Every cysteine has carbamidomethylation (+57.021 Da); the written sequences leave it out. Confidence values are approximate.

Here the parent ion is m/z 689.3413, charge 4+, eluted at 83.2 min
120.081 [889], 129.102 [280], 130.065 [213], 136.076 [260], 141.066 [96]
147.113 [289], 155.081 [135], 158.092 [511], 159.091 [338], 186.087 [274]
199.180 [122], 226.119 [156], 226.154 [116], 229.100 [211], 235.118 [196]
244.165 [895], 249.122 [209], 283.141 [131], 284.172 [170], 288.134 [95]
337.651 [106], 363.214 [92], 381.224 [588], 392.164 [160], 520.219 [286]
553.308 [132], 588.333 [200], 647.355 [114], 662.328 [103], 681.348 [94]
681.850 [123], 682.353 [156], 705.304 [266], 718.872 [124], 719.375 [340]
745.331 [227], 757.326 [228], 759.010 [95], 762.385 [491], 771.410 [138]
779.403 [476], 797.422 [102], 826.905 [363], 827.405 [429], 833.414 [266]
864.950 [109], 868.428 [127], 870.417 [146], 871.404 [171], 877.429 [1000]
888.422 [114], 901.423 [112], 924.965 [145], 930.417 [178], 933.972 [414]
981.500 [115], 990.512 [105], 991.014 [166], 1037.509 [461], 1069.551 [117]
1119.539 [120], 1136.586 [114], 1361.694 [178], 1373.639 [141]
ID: WTNSQGTLLTESLDRCLPETAPHK
Match probability: 99%
Chemical formula: C118H188N34O40S
Calculated monoisotopic mass: 2753.3443 Da
Error: -3.0 ppm
Explained intensity: 44%
Source protein: Ferrochelatase (LOC113508950, A0A7E5X5E8)
Protein positions: 103-126
Order not shown by the fragments: W1-T2, N3-Q5, G6-T7, D14-L17, T20-A21
Identified fragments: 147.11 [y1]; 284.17 [y2]; 381.22 [y3]; 553.31 [y5]; 682.35 [y6]; 779.40 [y7]; 662.33 [y11^2]; 718.87 [y12^2]; 762.39 [y13^2]; 826.91 [y14^2]; 877.43 [y15^2]; 933.97 [y16^2]; 990.51 [y17^2]; 1069.55 [y19^2]; 288.13 [b2]; 888.42 [b8]; 129.10 [y1-H2O]; 363.21 [y3-H2O]; 868.43 [y15-H2O^2]; 924.97 [y16-H2O^2]; 981.50 [y17-H2O^2]; 757.33 [b7-H2O]; 870.42 [b8-H2O]; 159.09 [imm. W]; 827.41 [y14^2+i]; 991.01 [y17^2+i]

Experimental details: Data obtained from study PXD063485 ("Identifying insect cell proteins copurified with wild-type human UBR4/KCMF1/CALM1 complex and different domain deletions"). The biological material was derived from Trichoplusia ni. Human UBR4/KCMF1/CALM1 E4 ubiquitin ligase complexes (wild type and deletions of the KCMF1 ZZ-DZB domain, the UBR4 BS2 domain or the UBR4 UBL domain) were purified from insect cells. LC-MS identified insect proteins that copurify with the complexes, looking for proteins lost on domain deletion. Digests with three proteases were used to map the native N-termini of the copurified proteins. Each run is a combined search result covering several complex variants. Experimental condition: strain: High Five cells; material: purified recombinant human UBR4/KCMF1/CALM1 complex with copurified insect proteins; extract: HisTrap affinity and size-exclusion purification. The proteins underwent trypsin digestion. Peptides were fragmented with HCD and the spectra were recorded on Orbitrap Exploris 480.